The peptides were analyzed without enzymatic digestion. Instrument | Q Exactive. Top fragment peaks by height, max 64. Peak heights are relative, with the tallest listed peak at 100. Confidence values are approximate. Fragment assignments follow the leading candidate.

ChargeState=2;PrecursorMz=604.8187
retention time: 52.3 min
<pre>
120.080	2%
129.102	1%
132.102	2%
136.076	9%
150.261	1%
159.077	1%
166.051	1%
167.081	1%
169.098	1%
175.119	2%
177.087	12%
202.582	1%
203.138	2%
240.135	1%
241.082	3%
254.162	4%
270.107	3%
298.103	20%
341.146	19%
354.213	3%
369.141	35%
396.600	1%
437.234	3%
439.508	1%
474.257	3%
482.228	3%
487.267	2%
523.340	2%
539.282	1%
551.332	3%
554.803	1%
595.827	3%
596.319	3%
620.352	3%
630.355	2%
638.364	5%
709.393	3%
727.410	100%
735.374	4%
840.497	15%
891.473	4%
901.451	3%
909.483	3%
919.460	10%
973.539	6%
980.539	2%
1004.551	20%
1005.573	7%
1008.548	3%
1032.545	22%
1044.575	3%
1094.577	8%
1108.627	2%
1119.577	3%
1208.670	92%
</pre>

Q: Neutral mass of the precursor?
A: 1207.623 Da. Working: subtract the proton mass 1.00728 from the m/z, then multiply by 2.

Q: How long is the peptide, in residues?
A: It contains 12 residues.

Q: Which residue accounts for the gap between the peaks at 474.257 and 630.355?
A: The gap equals 156.098 and corresponds to arginine (R), which has a residue mass of 156.101.

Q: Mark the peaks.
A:
y2-18 159.08
y2 177.09
b2 241.08
int PR 254.16
a3 270.11
b3 298.10
a4 341.15
b4 369.14
y5 474.26
b5 482.23
int PRPSI 551.33
y6 630.36
int PRPSIS 638.36
y7-18 709.39
y7 727.41
b7 735.37
y8 840.50
a9 891.47
b9-18 901.45
b9 919.46
a10 1004.55
b10 1032.55
b11 1119.58

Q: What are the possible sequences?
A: (pyro)-QEGALPRPSISA
Chance of being right: 0.99
Alternative assignments: none

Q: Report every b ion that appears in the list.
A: b2, b3, b4, b5, b7, b9, b10 and b11.

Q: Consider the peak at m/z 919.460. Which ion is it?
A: Assignment for m/z 919.460: b9, i.e. the first 9 residues (QEGALPRPS), charge 1+.

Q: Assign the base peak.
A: At m/z 727.410 the ion is y7, which denotes the last 7 residues (PRPSISA), charge 1+.

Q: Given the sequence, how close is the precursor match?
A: theoretical_mz=604.8171; error=+2.6 ppm.